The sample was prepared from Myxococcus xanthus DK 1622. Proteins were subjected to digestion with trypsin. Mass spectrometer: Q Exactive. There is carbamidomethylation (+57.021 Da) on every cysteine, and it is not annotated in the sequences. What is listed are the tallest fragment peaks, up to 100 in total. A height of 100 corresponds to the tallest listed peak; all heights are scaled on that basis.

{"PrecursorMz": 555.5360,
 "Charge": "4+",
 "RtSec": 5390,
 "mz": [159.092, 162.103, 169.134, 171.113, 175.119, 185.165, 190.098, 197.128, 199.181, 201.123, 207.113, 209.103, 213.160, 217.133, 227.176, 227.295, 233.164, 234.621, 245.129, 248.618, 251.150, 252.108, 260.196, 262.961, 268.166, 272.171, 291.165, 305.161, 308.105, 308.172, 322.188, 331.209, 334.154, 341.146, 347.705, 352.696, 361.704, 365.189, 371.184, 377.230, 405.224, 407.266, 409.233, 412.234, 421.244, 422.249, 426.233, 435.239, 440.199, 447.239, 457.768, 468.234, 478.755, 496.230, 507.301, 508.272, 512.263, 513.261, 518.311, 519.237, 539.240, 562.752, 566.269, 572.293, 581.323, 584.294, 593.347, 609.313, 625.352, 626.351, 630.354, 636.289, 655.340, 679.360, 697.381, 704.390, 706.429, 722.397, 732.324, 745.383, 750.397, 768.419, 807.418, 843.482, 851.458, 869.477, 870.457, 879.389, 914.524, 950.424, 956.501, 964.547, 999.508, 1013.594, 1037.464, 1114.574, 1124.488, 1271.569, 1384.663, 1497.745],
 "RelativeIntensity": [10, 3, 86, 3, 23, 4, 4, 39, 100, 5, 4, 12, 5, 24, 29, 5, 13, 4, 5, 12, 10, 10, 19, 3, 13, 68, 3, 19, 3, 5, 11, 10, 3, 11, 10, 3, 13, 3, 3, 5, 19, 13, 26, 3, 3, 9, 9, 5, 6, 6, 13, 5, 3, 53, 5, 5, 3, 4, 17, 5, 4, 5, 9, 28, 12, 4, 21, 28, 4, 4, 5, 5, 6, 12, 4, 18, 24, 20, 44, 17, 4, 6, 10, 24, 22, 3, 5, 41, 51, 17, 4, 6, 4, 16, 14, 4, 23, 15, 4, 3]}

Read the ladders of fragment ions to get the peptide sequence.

Precursor (4+) at m/z 555.5360: neutral mass 2218.115 Da.

y ladder (C-terminus first), start = water + proton (19.018):
y1 175.119: +156.101 = R
y2 272.171: +97.052 = P
y3 409.233: +137.062 = H
y4 572.293: +163.060 = Y
y5 732.324: +160.031 = C(+57.02)
y6 879.389: +147.065 = F
y7 950.424: +71.035 = A
y8 1037.464: +87.040 = S
y9 1124.488: +87.024 = S
y10 1271.569: +147.081 = F
y11 1384.663: +113.094 = L/I
y12 1497.745: +113.082 = L/I
From the final y ion to the whole peptide (MH+): 721.38 = residues not identified by this step

Beginning at a proton (1.007), read the b ions from the N-terminus:
b2 227.176: +226.169 = tentatively L/I + L/I
b ion 722.397: +495.221 = residues not identified by this step

These singly charged ions give only part of the sequence: [226.169][495.221]LLFSSAFCYHPR. Mass does not tell L from I, so L stands for either.

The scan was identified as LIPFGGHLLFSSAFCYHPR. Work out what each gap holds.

- LI: calculated 226.168, observed 226.169
- PFGGH: calculated 495.223, observed 495.221
Calculated mass 2218.115 Da; observed 2218.115 Da.

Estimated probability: 99%
Peaks accounted for:
m/z 175.119: y1
m/z 199.181: a2
m/z 227.176: b2
m/z 252.108: int. GGH
m/z 272.171: y2
m/z 308.172: int. GHL
m/z 352.696: b7-H2O^2+
m/z 361.704: b7^2+
m/z 409.233: y3
m/z 440.199: y6^2+
m/z 496.230: int. PFGGH
m/z 519.237: y8^2+
m/z 562.752: y9^2+
m/z 572.293: y4
m/z 609.313: int. PFGGHL
m/z 626.351: b12-H2O^2+
m/z 636.289: y10^2+
m/z 704.390: b7-H2O
m/z 722.397: b7
m/z 732.324: y5
m/z 879.389: y6
m/z 950.424: y7
m/z 1037.464: y8
m/z 1124.488: y9
m/z 1271.569: y10
m/z 1384.663: y11
m/z 1497.745: y12